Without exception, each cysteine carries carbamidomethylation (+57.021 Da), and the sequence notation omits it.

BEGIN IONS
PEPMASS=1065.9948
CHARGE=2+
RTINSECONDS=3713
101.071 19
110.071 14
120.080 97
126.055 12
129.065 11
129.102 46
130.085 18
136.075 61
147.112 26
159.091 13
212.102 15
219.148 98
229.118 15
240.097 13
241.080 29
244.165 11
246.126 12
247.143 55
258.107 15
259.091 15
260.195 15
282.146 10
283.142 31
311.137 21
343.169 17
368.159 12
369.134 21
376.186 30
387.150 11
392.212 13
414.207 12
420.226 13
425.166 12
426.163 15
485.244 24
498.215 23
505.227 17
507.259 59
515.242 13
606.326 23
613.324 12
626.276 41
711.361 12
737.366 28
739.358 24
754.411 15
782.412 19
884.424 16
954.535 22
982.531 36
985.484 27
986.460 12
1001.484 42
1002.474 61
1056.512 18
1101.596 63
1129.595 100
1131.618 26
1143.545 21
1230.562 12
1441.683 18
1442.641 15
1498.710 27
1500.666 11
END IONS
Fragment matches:
a2: 219.15
imm F: 120.08
y4: 507.26
b2: 247.14
y1-H2O: 129.10
b3: 376.19
y6: 737.37
y8: 985.48
y14: 1498.71
y1: 147.11
y5: 606.33
y10: 1143.55
imm Q: 101.07
y9: 1056.51
y1-NH3: 130.09
y13: 1441.68
b4: 505.23
y7: 884.42
y2: 260.20
y3: 420.23
y11: 1230.56
internal EEQ: 387.15
Call: FVEEQGPNSSATFMVSCLK
Match probability: 99%
Calculated mass: 2129.9762 Da; Precursor error: -0.5 ppm; Explained intensity: 42%; Bonds covered: 16 of 18; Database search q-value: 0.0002; Protein: Gem-associated protein 4 (GEMIN4, P57678); Position in protein: 590-608; Organism: Homo sapiens; Neutral mass: 2129.975 Da; Order taken from the database: F1-V2, P7-N8

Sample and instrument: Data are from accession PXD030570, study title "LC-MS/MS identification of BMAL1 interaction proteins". The sample is from Homo sapiens. Enzymatic digestion was performed using trypsin. Spectra from Q Exactive, fragmentation method HCD.